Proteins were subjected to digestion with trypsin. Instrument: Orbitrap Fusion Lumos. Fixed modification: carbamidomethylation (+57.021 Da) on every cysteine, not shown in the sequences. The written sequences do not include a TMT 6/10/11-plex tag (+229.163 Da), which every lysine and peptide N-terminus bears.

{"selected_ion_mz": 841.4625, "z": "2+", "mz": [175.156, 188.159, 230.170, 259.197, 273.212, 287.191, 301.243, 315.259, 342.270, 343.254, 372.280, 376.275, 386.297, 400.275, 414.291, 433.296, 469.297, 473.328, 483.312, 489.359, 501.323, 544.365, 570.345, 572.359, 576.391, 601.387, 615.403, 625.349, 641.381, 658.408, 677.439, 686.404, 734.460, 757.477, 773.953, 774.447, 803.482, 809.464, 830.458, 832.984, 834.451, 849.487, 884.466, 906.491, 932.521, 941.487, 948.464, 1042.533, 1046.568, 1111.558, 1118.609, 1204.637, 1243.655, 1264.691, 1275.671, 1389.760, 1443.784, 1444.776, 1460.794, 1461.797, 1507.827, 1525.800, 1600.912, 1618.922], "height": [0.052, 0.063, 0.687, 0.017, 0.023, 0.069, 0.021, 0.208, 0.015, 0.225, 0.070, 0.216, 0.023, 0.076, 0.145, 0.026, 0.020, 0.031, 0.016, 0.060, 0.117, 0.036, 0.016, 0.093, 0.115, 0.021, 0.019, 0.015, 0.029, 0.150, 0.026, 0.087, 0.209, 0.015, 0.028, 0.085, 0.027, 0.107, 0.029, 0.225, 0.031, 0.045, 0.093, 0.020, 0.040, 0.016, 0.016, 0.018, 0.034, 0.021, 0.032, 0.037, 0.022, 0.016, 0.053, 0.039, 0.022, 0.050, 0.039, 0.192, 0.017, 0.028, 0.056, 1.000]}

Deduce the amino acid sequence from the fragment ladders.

The neutral mass calculated from the precursor m/z 841.4625 and charge 2+ is 1680.910 Da.

y-ion ladder, read starting at the C-terminus, from H2O plus a proton (19.018):
y1 376.275: +357.257 = K(+229.16)
y2 489.359: +113.084 = L/I
y3 576.391: +87.032 = S
y4 677.439: +101.048 = T
y5 734.460: +57.021 = G
y6 849.487: +115.027 = D
From the last y ion up to MH+: 832.43 = an unassigned stretch

b ladder, read from the N-terminal end, beginning with a proton (1.007):
b1 343.254: +342.247 = L/I with the terminal +229.16
b2 414.291: +71.037 = A
b3 501.323: +87.032 = S
b4 572.359: +71.036 = A
b5 686.404: +114.045 = N
b7 948.464: +262.060 = a gap consistent with D + M(+15.99)

b 686.404 plus y 849.487 differs from the neutral mass plus two protons by 147.03 = M(+15.99)

matched_peptide = IASANM[Oxidation]DGTSLK; calculated_mass = 1680.912 Da. Caveat: nothing in these steps tells L from I.

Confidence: confident, 99%
Peak assignments: 230.170 cleaved tag, 315.259 a1, 343.254 b1, 376.275 y1, 386.297 a2, 414.291 b2, 473.328 a3, 483.312 b3-H2O, 489.359 y2, 501.323 b3, 544.365 a4, 572.359 b4, 576.391 y3, 658.408 a5, 677.439 y4, 686.404 b5, 734.460 y5, 809.464 precursor-CH4SO²⁺, 849.487 y6, 884.466 b7-CH4SO, 932.521 y7-CH4SO, 941.487 b8-CH4SO, 948.464 b7, 1042.533 b9-CH4SO, 1046.568 y8-CH4SO, 1204.637 y10-CH4SO, 1275.671 y11-CH4SO